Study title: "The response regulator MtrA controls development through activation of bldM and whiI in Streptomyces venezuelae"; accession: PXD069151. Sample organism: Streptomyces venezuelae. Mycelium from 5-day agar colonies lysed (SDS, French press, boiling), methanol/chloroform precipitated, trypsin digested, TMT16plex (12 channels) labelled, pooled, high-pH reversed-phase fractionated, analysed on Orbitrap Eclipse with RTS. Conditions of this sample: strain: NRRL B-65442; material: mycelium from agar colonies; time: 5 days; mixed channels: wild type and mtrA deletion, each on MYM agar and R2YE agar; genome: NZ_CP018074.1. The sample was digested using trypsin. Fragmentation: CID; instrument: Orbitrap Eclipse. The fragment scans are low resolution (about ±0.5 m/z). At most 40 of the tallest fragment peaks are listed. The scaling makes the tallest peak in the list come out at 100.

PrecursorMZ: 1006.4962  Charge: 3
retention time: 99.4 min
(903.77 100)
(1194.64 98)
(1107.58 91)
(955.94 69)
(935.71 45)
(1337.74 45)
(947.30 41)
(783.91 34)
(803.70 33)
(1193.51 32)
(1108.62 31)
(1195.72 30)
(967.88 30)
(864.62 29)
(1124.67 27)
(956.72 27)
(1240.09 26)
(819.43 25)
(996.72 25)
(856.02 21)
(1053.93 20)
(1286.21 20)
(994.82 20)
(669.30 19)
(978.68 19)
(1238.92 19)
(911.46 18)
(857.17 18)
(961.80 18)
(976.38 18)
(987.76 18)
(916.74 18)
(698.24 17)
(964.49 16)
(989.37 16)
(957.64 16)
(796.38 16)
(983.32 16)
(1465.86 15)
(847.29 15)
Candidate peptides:
  [TMTpro]-FSADGTIGANVGATGSLSPVDYNATDGR, very likely, 90%
PTMs: a TMTpro tag on the N-terminus
Chemical formula: C122[13C]7H202N34[15N]2O47
Monoisotopic mass: 3016.4699 Da
Precursor error: -1.0 ppm
Bond coverage: 13 of 27
Protein: Amine oxidase (DEJ46_08910, A0A5P2AQR5)
Protein positions: 209-236
Protein's organism: Streptomyces venezuelae
Ion assignments: y_7 796.38, y_8 911.46, y_10 1107.58, y_11 1194.64, y_20++ 983.32, y_26++ 1240.09, b_7 996.72, b_9 1124.67, b_11 1337.74, b_13 1465.86, b_14++ 783.91, b_16++ 856.02, b_18++ 955.94, b_22++ 1193.51, b_7-H2O 978.68, b_17-H2O++ 903.77, b_15-H2O++ or y_16-H2O++ 803.70, b_18-H2O++ or y_19++ 947.30, y_10 iso1 1108.62, y_11 iso1 1195.72